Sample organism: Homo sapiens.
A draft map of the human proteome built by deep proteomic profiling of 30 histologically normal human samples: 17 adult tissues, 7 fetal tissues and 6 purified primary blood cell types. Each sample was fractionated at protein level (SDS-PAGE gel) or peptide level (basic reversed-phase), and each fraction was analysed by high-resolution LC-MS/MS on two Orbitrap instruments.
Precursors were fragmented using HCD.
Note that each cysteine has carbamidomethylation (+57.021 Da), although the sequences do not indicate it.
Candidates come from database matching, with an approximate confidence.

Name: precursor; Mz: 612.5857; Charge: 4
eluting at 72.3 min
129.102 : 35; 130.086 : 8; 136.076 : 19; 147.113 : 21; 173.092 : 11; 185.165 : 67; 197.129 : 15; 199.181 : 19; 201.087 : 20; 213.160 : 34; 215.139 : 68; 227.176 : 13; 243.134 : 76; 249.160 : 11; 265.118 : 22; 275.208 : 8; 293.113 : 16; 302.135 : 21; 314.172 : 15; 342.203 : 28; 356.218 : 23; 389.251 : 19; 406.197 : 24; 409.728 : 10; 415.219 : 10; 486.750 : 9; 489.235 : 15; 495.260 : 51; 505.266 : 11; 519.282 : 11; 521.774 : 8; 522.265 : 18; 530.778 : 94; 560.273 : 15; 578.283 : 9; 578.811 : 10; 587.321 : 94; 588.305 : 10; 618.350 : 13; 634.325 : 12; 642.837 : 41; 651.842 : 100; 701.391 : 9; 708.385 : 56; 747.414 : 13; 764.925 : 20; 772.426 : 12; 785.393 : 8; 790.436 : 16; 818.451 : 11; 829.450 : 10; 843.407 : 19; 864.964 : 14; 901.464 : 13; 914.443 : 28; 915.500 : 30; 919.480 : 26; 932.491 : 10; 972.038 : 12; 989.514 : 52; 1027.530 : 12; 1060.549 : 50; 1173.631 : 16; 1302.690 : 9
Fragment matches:
y1 +K: 147.113
y2 +K: 275.208
y3 +N: 389.251
y6 +SRD: 747.414
y7 +A: 818.451
y7^2+: 409.728
y8 +N: 932.491
y9 +G: 989.514
y9^2+: 495.260
y10 +A: 1060.549
y10^2+: 530.778
y11 +L: 1173.631
y11^2+: 587.321
y12^2+ +E: 651.842
y13^2+ +L: 708.385
y14^2+ +I: 764.925
y15^2+ +E: 829.450
y16^2+ +A: 864.964
y18^2+ +LT: 972.038
b2 +VL: 213.160
b3 +E: 342.203
b4 +Y: 505.266
b5 +L: 618.350
b7 +TA: 790.436
b8 +E: 919.480
y1-H2O: 129.102
y1-NH3: 130.086
y9-NH3^2+: 486.750
y10-H2O^2+: 521.774
y10-NH3^2+: 522.265
y11-NH3^2+: 578.811
y12-H2O^2+: 642.837
b6-H2O: 701.391
b7-H2O: 772.426
b8-H2O: 901.464
a2: 185.165
internal TA: 173.092
internal LT-H2O: 197.129
internal IL-CO: 199.181
internal AE: 201.087
internal LT: 215.139
internal IL: 227.176
internal LE: 243.134
internal EY-CO: 265.118
internal EY: 293.113
internal TAE: 302.135
internal AEI: 314.172
internal EIL: 356.218
internal LEY: 406.197
internal LTAE: 415.219
internal LEYL: 519.282
immonium Y: 136.076
Peptide call: VLEYLTAEILELAGNASRDNKK (0.99)
Modifications: none
Molecular formula: C107H179N29O36
Monoisotopic mass: 2446.3068 Da
Error: +2.8 ppm
Explained intensity: 89%
Backbone bonds with an ion: 18 of 21
Measured neutral mass: 2446.314 Da